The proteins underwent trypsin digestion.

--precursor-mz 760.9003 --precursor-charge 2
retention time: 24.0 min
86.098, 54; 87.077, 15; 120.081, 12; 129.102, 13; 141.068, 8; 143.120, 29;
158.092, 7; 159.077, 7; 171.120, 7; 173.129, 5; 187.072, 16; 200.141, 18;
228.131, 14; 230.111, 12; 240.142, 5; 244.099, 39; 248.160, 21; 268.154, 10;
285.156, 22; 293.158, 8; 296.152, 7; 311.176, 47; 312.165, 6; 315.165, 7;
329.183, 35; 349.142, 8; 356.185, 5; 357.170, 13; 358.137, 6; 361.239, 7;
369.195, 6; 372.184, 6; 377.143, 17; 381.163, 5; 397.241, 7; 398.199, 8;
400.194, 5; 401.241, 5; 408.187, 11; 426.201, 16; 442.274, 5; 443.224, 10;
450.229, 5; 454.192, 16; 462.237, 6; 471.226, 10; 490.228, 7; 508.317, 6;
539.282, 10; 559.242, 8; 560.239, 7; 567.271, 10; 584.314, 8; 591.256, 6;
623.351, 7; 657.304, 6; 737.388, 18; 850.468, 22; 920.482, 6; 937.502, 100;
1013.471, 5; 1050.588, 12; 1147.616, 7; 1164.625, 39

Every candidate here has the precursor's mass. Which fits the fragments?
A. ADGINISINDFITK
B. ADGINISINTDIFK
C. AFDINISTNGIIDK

A, ADGINISINDFITK. b and y ions matched: 15 for A, 11 for B and 0 for C.

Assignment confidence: confident, 99%
Interpreted peaks: L/I immonium = 86.10, F immonium = 120.08, y1-H2O = 129.10, a2 = 159.08, b2 = 187.07, int. IN-CO = 200.14, int. IN = 228.13, b3 = 244.10, y2 = 248.16, int. GIN = 285.16, int. NIS = 315.17, a4 = 329.18, b4 = 357.17, y3 = 361.24, int. NDF = 377.14, a5 = 443.22, b5-NH3 = 454.19, b5 = 471.23, int. INDF = 490.23, y4 = 508.32, b6-NH3 = 567.27, b6 = 584.31, y5 = 623.35, y6 = 737.39, y7 = 850.47, y8-NH3 = 920.48, y8 = 937.50, b10 = 1013.47, y9 = 1050.59, y10-NH3 = 1147.62, y10 = 1164.63